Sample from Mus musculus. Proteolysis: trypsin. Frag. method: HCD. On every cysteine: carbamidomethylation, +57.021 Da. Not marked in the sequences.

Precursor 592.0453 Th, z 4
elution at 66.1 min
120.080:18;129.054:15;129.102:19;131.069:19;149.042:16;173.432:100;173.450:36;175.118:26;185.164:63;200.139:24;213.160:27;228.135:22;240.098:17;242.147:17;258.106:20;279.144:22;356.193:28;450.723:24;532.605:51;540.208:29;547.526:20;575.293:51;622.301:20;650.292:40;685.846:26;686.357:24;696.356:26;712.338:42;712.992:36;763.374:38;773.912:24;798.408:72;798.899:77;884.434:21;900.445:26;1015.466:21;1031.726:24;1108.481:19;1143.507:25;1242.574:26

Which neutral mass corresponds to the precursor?
Neutral mass: 2364.152 Da; formula: (m/z − 1.00728) × 4.

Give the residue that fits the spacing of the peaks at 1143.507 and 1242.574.
A difference of 99.067 is observed; it matches valine (V), residue mass 99.068.

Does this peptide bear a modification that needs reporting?
Negative.

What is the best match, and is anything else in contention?
VIQEQGDPQKVQDHLCLSDR (0.99)

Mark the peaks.
175.118 → y1+
650.292 → y5+
763.374 → y6+
900.445 → y7+
450.723 → y7++
1015.466 → y8+
1143.507 → y9+
1242.574 → y10+
685.846 → y11++
798.408 → y13++
532.605 → y13+++
884.434 → y15++
213.160 → b2+
185.164 → a2+

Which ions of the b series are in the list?
b2.

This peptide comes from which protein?
Pericentrin (Pcnt, P48725), residues 2136 to 2155.

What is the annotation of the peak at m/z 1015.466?
The m/z 1015.466 peak is y8+, meaning the last 8 residues (DHLCLSDR), charge 1+.